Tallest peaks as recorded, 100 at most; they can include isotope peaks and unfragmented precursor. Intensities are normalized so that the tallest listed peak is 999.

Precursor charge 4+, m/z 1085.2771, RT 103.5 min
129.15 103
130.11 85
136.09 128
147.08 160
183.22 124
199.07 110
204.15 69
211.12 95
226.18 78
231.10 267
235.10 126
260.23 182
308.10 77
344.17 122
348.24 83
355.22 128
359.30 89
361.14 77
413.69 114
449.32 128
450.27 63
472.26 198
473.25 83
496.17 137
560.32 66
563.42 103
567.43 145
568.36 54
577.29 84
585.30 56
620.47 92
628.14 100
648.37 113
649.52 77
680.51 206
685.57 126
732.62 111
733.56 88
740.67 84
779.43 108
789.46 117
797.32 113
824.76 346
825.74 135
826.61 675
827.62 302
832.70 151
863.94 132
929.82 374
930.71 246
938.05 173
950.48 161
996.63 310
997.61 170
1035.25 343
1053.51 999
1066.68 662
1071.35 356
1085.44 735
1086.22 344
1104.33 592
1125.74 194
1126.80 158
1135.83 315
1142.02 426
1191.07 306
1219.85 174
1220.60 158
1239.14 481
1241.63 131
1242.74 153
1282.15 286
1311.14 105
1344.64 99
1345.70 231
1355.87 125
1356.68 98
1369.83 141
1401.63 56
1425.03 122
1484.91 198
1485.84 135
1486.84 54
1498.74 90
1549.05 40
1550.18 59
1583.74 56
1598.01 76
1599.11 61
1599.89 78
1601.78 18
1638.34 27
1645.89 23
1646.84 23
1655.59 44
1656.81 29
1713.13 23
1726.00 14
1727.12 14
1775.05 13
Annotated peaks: y1-H2O 129.15; y1 147.08; y2 260.23; y3 359.30; y4 472.26; y4 isotope 473.25; b2 496.17; y10^2+ 563.42; y11^2+ 628.14; y12^2+ 685.57; y7 826.61; y7 isotope 827.62; y9 996.63; y9 isotope 997.61; y18^2+ 1035.25; y28^3+ 1066.68; b17^2+ 1071.35; y29^3+ 1104.33; y10 1125.74; y10 isotope 1126.80; b18^2+ 1135.83; y30^3+ 1142.02; y32^3+ 1219.85; y33^3+ 1239.14; b10 1344.64; y12 1369.83; y13 1484.91; y13 isotope 1485.84; y14 1598.01; y14 isotope 1599.11; y29^2+ 1655.59; y15 1726.00; y15 isotope 1727.12
Leading candidate: C(+305.07)SEGSFLLTTFPRPVTVEPMDQLDDEEGLPEKLVIK - 0.85
Chemical formula: C189H301N45O65S3
Mass error: -0.0 ppm
Matched intensity: 43%
Bond coverage: 21 of 35
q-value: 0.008
Protein: Non-POU domain-containing octamer-binding protein (NONO, Q15233)
Protein positions: 208-243
Organism: Homo sapiens
Observed mass: 4337.079 Da
Order not shown by the fragments: C1-S2, S5-F6, F11-V17, P19-D21, G28-L29, P30-K32

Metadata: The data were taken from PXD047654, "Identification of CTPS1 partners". Sample organism: Homo sapiens. Sample details: strain: HEK293T; material: cells; extract: GFP-Trap immunoprecipitate, on-bead tryptic digest. Digested with trypsin. How were the spectra acquired? On Orbitrap Fusion, using HCD. The fragment scans are low resolution (about ±0.5 m/z).